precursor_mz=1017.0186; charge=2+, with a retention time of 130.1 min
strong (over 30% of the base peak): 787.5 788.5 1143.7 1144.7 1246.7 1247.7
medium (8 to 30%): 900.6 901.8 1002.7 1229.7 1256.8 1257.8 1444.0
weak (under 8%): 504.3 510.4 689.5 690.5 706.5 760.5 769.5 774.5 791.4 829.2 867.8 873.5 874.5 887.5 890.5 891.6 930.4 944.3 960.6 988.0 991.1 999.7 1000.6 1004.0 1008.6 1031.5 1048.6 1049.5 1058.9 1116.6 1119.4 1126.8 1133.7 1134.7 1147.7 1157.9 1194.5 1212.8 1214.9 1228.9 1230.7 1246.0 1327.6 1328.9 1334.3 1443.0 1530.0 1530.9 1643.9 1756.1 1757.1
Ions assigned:
y4: 504.3
b6-NH3: 689.5
y6: 690.5
b6: 706.5
b7-NH3: 760.5
y7-H2O: 769.5
y7: 787.5
y7 isotope: 788.5
b8-NH3: 873.5
b8: 890.5
y8: 900.6
b10-NH3: 1116.6
b10: 1133.7
b10 isotope: 1134.7
y10: 1143.7
b11-NH3: 1229.7
b11-NH3 isotope: 1230.7
b11: 1246.7
b11 isotope: 1247.7
y11: 1256.8
y11 isotope: 1257.8
Call: VVDNYDAIENIPGELIMK
Confidence: 0.99
Calculated mass: 2032.0187 Da
Error: +1.9 ppm
Matched intensity: 63%
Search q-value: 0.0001
From protein: Hydrolase, haloacid dehalogenase-like protein (NWMN_0521, A0A0H3KEM4)
Position in protein: 153-170
Protein's organism: Staphylococcus aureus
Neutral mass: 2032.023 Da

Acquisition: The material is from Staphylococcus aureus subsp. aureus str. Newman. Digestion of the proteins employed trypsin. For these spectra the fragmentation method was CID. Low-resolution MS/MS; allow 0.5 m/z on fragment masses.